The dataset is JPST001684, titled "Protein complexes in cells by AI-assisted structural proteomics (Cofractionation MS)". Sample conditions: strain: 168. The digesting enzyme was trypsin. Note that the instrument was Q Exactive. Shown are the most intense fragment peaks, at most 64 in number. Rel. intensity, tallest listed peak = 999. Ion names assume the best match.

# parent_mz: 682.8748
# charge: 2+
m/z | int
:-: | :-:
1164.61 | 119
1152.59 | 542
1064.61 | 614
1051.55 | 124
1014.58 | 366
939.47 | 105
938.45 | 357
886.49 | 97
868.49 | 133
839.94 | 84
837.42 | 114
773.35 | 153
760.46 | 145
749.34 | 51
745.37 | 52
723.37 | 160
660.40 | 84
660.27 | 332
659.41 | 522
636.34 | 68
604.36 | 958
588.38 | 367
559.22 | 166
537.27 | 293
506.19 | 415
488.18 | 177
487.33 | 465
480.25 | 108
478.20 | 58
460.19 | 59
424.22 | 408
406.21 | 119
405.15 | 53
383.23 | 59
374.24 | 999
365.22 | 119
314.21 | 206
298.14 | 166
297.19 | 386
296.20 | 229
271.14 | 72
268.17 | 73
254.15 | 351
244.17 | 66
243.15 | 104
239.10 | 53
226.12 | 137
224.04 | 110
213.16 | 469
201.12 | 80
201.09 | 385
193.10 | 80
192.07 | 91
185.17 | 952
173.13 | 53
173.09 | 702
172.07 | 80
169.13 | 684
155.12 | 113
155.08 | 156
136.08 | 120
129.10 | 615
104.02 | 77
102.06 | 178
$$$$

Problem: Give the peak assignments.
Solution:
- 480.25: y4
- 537.27: y5
- 636.34: y6
- 723.37: y7
- 837.42: y8
- 938.45: y9
- 1051.55: y10
- 1152.59: y11
- 213.16: b2
- 314.21: b3
- 129.10: y1-H2O
- 296.20: b3-H2O
- 868.49: b9-NH3
- 185.17: a2
- 102.06: Imm-E

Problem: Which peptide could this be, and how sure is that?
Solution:
1. LVTLTNSVGGFEK, confident

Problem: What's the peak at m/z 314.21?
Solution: The peak at m/z 314.21 is b3: the first 3 residues (LVT), charge 1+.

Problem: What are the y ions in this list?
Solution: y4, y5, y6, y7, y8, y9, y10 and y11.

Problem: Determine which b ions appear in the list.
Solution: b2 and b3.